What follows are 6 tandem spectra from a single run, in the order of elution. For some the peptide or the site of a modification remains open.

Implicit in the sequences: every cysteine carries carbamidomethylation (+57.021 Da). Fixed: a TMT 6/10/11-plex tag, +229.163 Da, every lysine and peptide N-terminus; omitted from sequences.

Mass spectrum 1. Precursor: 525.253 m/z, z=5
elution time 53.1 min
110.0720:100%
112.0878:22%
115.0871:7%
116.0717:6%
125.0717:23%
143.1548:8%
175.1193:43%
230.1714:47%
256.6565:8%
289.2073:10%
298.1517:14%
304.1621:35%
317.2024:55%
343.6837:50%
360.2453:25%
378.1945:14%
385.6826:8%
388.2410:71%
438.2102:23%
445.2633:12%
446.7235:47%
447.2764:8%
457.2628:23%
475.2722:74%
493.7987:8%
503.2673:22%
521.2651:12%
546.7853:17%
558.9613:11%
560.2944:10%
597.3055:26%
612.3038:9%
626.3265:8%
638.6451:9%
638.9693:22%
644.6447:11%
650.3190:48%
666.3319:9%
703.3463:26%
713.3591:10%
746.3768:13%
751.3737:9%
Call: SASTNCLRPDTSLHS(ph)PERER
Confidence: 0.99
Mods: phosphorylation on S15 | Chemical formula: C100[13C]4H174N34[15N]O40PS | Backbone bonds with an ion: 8 of 19 | Organism: Mus musculus
Fragment matches: 110.0720 is Imm-H | 112.0878 is Imm-R-NH3 | 175.1193 is y1 | 230.1714 is intact tag | 289.2073 is a1 | 304.1621 is y2 | 317.2024 is b1 | 343.6837 is y5(2+) | 360.2453 is a2 | 378.1945 is y6-H3PO4(2+) | 388.2410 is b2 | 446.7235 is y7-H3PO4(2+) | 447.2764 is a3 | 457.2628 is b3-H2O | 475.2722 is b3 | 503.2673 is y8-H3PO4(2+) | 546.7853 is y9-H3PO4(2+) | 560.2944 is b8(2+) | 597.3055 is y10-H3PO4(2+) | 666.3319 is b10(2+) | 703.3463 is y12-H3PO4(2+) | 751.3737 is b12-H2O(2+)

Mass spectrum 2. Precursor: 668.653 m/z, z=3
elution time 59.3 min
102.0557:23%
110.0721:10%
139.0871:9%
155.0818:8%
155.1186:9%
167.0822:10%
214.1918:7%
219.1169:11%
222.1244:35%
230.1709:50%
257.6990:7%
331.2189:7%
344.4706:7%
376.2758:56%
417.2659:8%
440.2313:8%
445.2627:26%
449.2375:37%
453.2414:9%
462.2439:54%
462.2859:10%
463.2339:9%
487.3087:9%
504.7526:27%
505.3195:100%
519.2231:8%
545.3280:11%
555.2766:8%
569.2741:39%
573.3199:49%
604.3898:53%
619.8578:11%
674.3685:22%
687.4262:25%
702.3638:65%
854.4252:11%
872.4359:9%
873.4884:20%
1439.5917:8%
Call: TNQETS(ph)PGEM(ox)VEK
Confidence: 0.85
Not ruled out: TNQET(ph)SPGEM(ox)VEK, probability 0.10
Positional isomers that this scan does not fully resolve.
Mods: phosphorylation on S6 and oxidation on M10 | Chemical formula: C74[13C]8H137N18[15N]2O33PS | Backbone bonds with an ion: 7 of 12 | Organism: Mus musculus
Fragment matches, assuming the first: 102.0557 is Imm-E | 155.0818 is int PG | 230.1709 is intact tag | 331.2189 is b1 | 376.2758 is y1 | 417.2659 is a2 | 445.2627 is b2 | 487.3087 is y2-H2O | 505.3195 is y2 | 545.3280 is a3 | 573.3199 is b3 | 604.3898 is y3 | 674.3685 is a4 | 687.4262 is y4-CH4SO | 702.3638 is b4 | 872.4359 is b6-H3PO4 | 873.4884 is y6-CH4SO

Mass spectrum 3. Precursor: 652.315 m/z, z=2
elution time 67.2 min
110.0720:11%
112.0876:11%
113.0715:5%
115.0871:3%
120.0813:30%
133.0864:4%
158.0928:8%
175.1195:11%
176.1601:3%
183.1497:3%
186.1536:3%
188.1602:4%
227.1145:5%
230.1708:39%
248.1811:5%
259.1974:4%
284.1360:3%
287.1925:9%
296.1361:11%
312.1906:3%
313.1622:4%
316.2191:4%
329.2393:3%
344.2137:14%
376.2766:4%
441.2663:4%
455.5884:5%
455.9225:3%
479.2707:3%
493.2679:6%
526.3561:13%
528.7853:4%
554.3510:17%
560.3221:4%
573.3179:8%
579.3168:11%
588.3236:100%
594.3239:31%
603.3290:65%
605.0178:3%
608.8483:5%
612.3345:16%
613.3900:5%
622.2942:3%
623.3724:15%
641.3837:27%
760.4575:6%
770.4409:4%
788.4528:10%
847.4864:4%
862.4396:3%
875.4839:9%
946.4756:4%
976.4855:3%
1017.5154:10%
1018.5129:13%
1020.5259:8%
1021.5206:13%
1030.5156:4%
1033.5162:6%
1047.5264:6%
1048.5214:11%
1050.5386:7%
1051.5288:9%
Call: GGPISFSSS(ph)R
Confidence: 0.50
Not ruled out: GGPISFSS(ph)SR, probability 0.45
Positional isomers that this scan does not fully resolve.
Organism: Mus musculus
Fragment matches, assuming the first: 112.0876 is Imm-R-NH3 | 120.0813 is Imm-F | 158.0928 is y1-NH3 | 175.1195 is y1 | 230.1708 is intact tag | 259.1974 is a1 | 287.1925 is b1 | 316.2191 is a2 | 344.2137 is b2 | 441.2663 is b3 | 526.3561 is a4 | 554.3510 is b4 | 603.3290 is p-H3PO4(2+) | 613.3900 is a5 | 623.3724 is b5-H2O | 641.3837 is b5 | 760.4575 is a6 | 770.4409 is b6-H2O | 788.4528 is b6 | 847.4864 is a7 | 862.4396 is y8-H3PO4 | 875.4839 is b7

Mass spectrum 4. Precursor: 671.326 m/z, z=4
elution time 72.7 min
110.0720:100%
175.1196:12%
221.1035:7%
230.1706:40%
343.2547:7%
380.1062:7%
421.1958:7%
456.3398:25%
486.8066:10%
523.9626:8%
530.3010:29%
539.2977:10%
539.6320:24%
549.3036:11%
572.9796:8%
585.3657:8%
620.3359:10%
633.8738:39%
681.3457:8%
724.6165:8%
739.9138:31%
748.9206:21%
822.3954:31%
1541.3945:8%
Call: ILVSSSRPQS(ph)PDHM(ox)SDASISSR
Confidence: 0.80
Not ruled out: another sequence or form, probability 0.20
Fragment matches: 110.0720 is Imm-H | 175.1196 is y1 | 230.1706 is intact tag | 343.2547 is b1 | 456.3398 is b2 | 486.8066 is b7(2+) | 549.3036 is y5 | 620.3359 is y6 | 633.8738 is b10-H3PO4(2+) | 739.9138 is b12-H3PO4(2+) | 822.3954 is y8

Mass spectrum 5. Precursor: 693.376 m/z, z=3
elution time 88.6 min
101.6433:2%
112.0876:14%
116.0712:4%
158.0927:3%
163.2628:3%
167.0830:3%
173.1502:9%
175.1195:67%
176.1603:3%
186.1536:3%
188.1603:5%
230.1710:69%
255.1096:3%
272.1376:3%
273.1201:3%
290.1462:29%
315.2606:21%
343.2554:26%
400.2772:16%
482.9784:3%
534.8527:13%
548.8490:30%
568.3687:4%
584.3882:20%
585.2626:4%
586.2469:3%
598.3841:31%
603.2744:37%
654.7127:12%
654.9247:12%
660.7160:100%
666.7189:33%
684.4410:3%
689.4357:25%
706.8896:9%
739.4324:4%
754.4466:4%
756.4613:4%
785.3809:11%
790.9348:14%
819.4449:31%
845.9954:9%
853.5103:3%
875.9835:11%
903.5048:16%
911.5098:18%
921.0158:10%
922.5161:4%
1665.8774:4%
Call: LGPAGNKVIS(ph)PSEDR
Confidence: 0.99
Mods: phosphorylation on S10 | Chemical formula: C81[13C]8H151N22[15N]2O30P | Backbone bonds with an ion: 10 of 14 | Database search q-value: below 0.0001 | Organism: Mus musculus
Fragment matches: 112.0876 is Imm-R-NH3 | 158.0927 is y1-NH3 | 175.1195 is y1 | 230.1710 is intact tag | 272.1376 is y2-H2O | 273.1201 is y2-NH3 | 290.1462 is y2 | 315.2606 is a1 | 343.2554 is b1 | 400.2772 is b2 | 548.8490 is b7(2+) | 568.3687 is b4 | 585.2626 is y5-H2O | 586.2469 is y5-NH3 | 598.3841 is b8(2+) | 603.2744 is y5 | 654.9247 is b9(2+) | 660.7160 is p-H3PO4(3+) | 689.4357 is b10-H3PO4(2+) | 706.8896 is y11-H3PO4(2+) | 739.4324 is b6 | 785.3809 is y7-H3PO4 | 790.9348 is y13-H3PO4(2+) | 819.4449 is y14-H3PO4(2+) | 845.9954 is b13-H3PO4(2+)

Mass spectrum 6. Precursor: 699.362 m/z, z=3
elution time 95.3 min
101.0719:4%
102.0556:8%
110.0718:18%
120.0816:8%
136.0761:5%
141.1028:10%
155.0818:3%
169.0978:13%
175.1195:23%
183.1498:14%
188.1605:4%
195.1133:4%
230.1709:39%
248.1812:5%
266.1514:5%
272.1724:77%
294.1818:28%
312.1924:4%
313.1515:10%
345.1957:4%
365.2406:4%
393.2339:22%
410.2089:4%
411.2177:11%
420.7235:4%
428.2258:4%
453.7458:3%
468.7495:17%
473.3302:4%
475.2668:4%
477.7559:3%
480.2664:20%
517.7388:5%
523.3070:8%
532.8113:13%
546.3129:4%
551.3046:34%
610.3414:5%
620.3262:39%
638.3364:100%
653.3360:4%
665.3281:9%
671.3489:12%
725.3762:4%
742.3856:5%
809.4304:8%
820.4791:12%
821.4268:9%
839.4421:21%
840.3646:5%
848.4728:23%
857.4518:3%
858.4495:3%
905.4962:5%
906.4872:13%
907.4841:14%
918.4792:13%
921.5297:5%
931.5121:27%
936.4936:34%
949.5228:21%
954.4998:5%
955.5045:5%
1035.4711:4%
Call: YSASPLTLPPAGSVSS(ph)PR
Confidence: 0.85
Not ruled out: YSASPLTLPPAGSVS(ph)SPR, probability 0.10
Positional isomers that this scan does not fully resolve.
Mods: phosphorylation on S16 | Chemical formula: C87[13C]4H148N22[15N]O31P | Backbone bonds with an ion: 10 of 17 | Organism: Mus musculus
Fragment matches, assuming the first: 136.0761 is Imm-Y | 141.1028 is int PA-CO | 169.0978 is int PA | 175.1195 is y1 | 195.1133 is int PP | 230.1709 is intact tag | 266.1514 is int PPA | 272.1724 is y2 | 294.1818 is int PLT-H2O | 312.1924 is int PLT | 313.1515 is int PAGS | 365.2406 is a1 | 393.2339 is b1 | 428.2258 is y4-H3PO4 | 468.7495 is y10-H3PO4(2+) | 480.2664 is b2 | 517.7388 is y10(2+) | 523.3070 is a3 | 551.3046 is b3 | 610.3414 is a4 | 620.3262 is b4-H2O | 638.3364 is b4 | 671.3489 is y7-H3PO4 | 742.3856 is y8-H3PO4 | 820.4791 is a6 | 839.4421 is y9-H3PO4 | 840.3646 is y8 | 848.4728 is b6 | 921.5297 is a7 | 931.5121 is b7-H2O | 936.4936 is y10-H3PO4 | 949.5228 is b7

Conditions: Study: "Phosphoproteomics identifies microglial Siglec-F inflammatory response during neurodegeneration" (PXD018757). This one is from Mus musculus. Conditions of this sample: method: TMT labelled, phosphopeptide enrichment, LC-MS/MS. The peptides come from proteins digested with trypsin. Spectra were acquired by HCD fragmentation.